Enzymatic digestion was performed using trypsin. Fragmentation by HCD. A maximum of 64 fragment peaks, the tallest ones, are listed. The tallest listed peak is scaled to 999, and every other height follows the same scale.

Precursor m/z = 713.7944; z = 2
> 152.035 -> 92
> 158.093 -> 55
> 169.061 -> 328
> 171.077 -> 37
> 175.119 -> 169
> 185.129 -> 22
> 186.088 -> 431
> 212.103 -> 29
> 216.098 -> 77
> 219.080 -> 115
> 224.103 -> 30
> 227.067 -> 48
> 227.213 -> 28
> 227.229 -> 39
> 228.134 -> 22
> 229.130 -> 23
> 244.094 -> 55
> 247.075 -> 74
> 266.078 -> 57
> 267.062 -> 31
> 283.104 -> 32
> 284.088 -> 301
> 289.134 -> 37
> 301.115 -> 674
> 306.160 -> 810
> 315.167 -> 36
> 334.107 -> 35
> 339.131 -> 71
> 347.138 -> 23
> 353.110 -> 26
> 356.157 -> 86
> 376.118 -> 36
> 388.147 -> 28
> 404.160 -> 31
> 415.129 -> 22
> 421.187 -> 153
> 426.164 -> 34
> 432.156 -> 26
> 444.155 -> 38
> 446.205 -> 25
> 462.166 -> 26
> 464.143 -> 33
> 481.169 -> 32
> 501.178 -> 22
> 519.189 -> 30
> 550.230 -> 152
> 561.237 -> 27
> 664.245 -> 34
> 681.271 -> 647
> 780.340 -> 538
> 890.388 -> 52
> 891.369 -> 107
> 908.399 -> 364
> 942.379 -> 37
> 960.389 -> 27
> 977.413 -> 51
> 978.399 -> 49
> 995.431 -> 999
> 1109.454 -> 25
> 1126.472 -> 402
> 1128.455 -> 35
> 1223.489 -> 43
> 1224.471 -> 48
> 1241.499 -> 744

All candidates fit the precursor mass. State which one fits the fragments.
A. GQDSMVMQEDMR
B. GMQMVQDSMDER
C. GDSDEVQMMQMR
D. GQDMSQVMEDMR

D fits best.

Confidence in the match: 99%
Annotation: 175.119 = y1+, 306.160 = y2+, 421.187 = y3+, 550.230 = y4+, 681.271 = y5+, 780.340 = y6+, 908.399 = y7+, 995.431 = y8+, 1126.472 = y9+, 1241.499 = y10+, 186.088 = b2+, 301.115 = b3+, 432.156 = b4+, 519.189 = b5+, 289.134 = y2-NH3+, 404.160 = y3-NH3+, 664.245 = y5-NH3+, 890.388 = y7-H2O+, 891.369 = y7-NH3+, 977.413 = y8-H2O+, 978.399 = y8-NH3+, 1109.454 = y9-NH3+, 1223.489 = y10-H2O+, 1224.471 = y10-NH3+, 169.061 = b2-NH3+, 283.104 = b3-H2O+, 284.088 = b3-NH3+, 415.129 = b4-NH3+, 501.178 = b5-H2O+, 158.093 = a2+, 216.098 = internal-SQ, 219.080 = internal-MS, 228.134 = internal-QV, 244.094 = internal-QD, 247.075 = internal-DM, 315.167 = internal-SQV, 334.107 = internal-DMS, 347.138 = internal-MSQ, 376.118 = internal-MED, 446.205 = internal-MSQV, 462.166 = internal-QDMS